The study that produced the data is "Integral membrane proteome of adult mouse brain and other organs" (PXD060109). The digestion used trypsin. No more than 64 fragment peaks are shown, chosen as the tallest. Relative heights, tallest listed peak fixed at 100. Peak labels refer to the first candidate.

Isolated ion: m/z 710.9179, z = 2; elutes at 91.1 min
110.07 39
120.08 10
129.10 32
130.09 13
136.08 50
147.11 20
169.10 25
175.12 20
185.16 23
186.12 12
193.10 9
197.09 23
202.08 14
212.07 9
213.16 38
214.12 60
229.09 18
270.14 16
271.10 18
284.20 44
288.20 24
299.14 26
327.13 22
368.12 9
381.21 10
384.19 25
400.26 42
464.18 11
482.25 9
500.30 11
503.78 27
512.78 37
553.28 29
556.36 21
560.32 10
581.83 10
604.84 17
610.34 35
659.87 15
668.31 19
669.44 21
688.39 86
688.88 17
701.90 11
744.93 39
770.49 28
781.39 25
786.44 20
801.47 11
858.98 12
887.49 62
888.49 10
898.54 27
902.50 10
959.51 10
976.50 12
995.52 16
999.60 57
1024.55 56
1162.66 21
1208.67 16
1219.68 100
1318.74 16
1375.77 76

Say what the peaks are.
m/z 175.12: y(1)+
m/z 288.20: y(2)+
m/z 786.44: y(7)+
m/z 887.49: y(8)+
m/z 1024.55: y(9)+
m/z 512.78: y(9)++
m/z 1208.67: y(11)+
m/z 604.84: y(11)++
m/z 213.16: b(2)+
m/z 284.20: b(3)+
m/z 503.78: y(9)-H2O++
m/z 560.32: y(10)-H2O++
m/z 185.16: a(2)+
m/z 701.90: precursor-H2O++
m/z 110.07: H immonium

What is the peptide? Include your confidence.
VLALHTNALAELR 99%

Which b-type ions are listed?
b2 and b3.

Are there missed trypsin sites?
None.